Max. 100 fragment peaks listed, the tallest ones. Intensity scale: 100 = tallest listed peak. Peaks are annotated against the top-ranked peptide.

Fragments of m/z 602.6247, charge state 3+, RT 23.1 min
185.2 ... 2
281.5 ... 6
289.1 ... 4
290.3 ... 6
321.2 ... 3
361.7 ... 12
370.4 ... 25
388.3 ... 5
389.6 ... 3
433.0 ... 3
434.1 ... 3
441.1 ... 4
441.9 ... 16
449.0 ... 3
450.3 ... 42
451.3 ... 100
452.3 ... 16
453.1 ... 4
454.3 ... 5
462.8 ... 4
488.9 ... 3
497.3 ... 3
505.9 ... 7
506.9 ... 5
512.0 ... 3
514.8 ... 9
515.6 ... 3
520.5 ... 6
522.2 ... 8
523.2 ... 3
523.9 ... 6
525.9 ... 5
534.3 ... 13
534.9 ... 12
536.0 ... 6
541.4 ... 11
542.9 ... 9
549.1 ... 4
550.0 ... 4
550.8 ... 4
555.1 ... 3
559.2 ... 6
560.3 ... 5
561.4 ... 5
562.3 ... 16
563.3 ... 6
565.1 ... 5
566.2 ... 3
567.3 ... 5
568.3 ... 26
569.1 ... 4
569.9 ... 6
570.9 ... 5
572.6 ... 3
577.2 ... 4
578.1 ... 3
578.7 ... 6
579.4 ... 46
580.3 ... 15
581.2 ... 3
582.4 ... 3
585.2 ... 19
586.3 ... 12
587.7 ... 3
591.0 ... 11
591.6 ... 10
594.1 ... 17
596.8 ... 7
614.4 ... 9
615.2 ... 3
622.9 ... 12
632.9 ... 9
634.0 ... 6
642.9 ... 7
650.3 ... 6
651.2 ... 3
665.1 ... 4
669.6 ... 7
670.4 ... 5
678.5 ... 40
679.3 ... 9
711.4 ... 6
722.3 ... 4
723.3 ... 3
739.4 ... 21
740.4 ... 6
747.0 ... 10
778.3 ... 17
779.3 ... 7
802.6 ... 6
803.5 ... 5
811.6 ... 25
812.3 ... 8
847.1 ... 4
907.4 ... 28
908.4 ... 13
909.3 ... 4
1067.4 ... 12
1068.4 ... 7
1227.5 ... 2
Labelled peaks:
y1 +K[TMTpro]	451.3
y2 +Q	579.4
y3 +C[Carbamidomethyl]	739.4
y3++	370.4
y4++ +C[Carbamidomethyl]	450.3
y5++ +E	514.8
y6++ +Q	578.7
y7++ +Q	642.9
y8++ +H	711.4
y9++ +A	747.0
y10++ +E	811.6
y10+++	541.4
b2 +LA	185.2
b5 +EAH	522.2
b6 +Q	650.3
b7 +Q	778.3
b8 +E	907.4
b8++	454.3
b9 +C[Carbamidomethyl]	1067.4
b9++	534.3
b10 +C[Carbamidomethyl]	1227.5
b10++	614.4
b11++ +Q	678.5
y2-NH3	562.3
y3-NH3	722.3
y1 iso1	452.3
b5 iso1	523.2
y2-NH3 iso1	563.3
y2 iso1	580.3
b6 iso1	651.2
y3 iso1	740.4
b7 iso1	779.3
b8 iso1	908.4
b9 iso1	1068.4
ID: LAEAHQQEC[Carbamidomethyl]C[Carbamidomethyl]QK[TMTpro]
Posterior probability: 0.99
Formula: C67[13C]7H121N21[15N]2O25S2
Calculated mass: 1804.8521 Da
Error: +0.1 ppm
Intensity explained: 57%
Bonds covered: 10 of 11
Protein: Sorting nexin-5 (SNX5, Q9Y5X3)
Taxon: Homo sapiens
Neutral mass: 1804.852 Da
Order taken from the database: L1-A2

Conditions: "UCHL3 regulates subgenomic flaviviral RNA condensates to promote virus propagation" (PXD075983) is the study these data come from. Taxon: Homo sapiens. The sample: strain: HEK293; material: streptavidin pulldown of cell lysate; extract: biotinylated proteins (BASU proximity labelling, streptavidin enrichment); mixed conditions: ZIKV sfRNA-BoxB or control RNA motif, Zika virus or mock infection. enzyme=trypsin. These are CID spectra acquired on Q Exactive HF. Fragments were measured at unit resolution, so match them within 0.5 m/z.